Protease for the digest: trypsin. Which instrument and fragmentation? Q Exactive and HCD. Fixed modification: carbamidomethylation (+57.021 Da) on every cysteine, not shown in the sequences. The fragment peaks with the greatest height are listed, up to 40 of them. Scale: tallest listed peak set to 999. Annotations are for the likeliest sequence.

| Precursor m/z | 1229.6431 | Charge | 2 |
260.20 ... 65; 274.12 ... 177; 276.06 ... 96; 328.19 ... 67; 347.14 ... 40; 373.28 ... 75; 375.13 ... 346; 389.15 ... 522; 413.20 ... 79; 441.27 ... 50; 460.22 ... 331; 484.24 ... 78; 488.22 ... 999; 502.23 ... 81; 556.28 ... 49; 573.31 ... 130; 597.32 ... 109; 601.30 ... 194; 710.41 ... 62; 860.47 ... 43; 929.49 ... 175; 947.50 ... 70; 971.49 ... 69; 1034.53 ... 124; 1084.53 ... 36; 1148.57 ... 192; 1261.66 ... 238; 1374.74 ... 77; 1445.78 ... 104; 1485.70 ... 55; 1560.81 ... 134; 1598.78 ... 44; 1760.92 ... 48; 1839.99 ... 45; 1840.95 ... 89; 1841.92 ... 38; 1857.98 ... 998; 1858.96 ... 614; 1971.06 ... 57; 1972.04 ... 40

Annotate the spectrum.
mz,ion
260.20,y2
274.12,b2
276.06,int(CD)
328.19,int(DVI)
373.28,y3
375.13,int(CDV)
389.15,b3
413.20,int(PSLD)
460.22,a4
484.24,int(PSLDA)
488.22,b4
573.31,a5
597.32,int(PSLDAI)
601.30,b5
860.47,y7
929.49,y17²⁺
947.50,y8
1034.53,y9
1084.53,b10
1148.57,y10
1261.66,y11
1374.74,y12
1445.78,y13
1560.81,y14
1760.92,y16
1840.95,y17-NH3
1857.98,y17
1971.06,y18

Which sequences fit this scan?
ICDVIPSLDAILNSSCNNVILK
Estimated probability: 99%

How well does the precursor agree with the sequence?
By calculation the m/z is 1229.6376, which means an error of +4.4 ppm.